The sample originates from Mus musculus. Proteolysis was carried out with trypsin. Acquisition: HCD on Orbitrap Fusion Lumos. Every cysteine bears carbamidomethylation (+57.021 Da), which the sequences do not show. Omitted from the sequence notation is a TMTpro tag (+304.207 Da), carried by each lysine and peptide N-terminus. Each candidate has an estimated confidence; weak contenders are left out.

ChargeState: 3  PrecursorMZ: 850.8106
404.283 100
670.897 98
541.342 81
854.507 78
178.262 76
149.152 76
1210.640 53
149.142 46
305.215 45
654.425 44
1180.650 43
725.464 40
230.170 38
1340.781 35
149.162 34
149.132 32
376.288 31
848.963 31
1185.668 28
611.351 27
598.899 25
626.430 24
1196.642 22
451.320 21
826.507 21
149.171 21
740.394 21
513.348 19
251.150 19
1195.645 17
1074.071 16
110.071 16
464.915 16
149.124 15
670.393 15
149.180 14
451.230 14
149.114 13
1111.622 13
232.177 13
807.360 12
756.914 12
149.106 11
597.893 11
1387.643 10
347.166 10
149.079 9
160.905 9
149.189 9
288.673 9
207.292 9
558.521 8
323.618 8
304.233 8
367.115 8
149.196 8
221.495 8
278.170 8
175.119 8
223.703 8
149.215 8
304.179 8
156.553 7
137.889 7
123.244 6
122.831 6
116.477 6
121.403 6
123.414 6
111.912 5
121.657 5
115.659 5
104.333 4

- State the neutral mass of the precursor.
  Applying (m/z − 1.00728) × 3 yields 2549.410 Da.

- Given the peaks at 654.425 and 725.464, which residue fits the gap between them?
  Observed difference: 71.039. Matching residue: alanine (A). Residue mass: 71.037.

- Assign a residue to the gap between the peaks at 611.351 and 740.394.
  The match is glutamate (E): gap 129.043, residue mass 129.043.

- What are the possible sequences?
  {"VHLAEPSGDPAKECK": 0.99}

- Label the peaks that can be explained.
  H immonium 110.071 | internal-HL 251.150 | tag ion 305.215 | a1 376.288 | b1 404.283 | internal-HLAE 451.230 | y1 451.320 | a2 513.348 | b2 541.342 | y2 611.351 | a3 626.430 | b3 654.425 | y6^2 670.897 | b4 725.464 | y3 740.394 | y8^2 756.914 | a5 826.507 | y10^2 848.963 | b5 854.507 | y14^2 1074.071 | b9 1210.640 | y6 1340.781